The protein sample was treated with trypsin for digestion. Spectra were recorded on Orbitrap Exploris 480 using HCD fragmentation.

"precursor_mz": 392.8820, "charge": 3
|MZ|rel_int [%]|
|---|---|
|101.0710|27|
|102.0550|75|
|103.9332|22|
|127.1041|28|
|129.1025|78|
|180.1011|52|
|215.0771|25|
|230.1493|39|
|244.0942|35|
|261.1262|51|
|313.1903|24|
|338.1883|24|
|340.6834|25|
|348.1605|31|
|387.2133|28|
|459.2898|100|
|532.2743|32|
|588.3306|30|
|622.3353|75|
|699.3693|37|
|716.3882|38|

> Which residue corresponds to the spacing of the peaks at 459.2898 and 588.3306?
A residue mass of 129.0426, that of glutamate (E), matches the observed gap of 129.0408.

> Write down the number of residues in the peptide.
It has 10 residues.

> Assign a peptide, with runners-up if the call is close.
IM(+15.99)SLQEPSKK (0.99)

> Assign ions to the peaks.
101.0710 -> Imm-Q, 102.0550 -> Imm-E, 129.1025 -> y1-H2O, 230.1493 -> y4 2+, 261.1262 -> b2, 348.1605 -> b3, 459.2898 -> y4, 532.2743 -> y9 2+, 588.3306 -> y5, 699.3693 -> y6-NH3, 716.3882 -> y6

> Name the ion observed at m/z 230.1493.
It is y4 2+ at m/z 230.1493: the last 4 residues (PSKK), charge 2+.

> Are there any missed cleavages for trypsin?
The enzyme failed to cut after K9, giving a count of 1.

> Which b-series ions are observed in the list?
b2 and b3.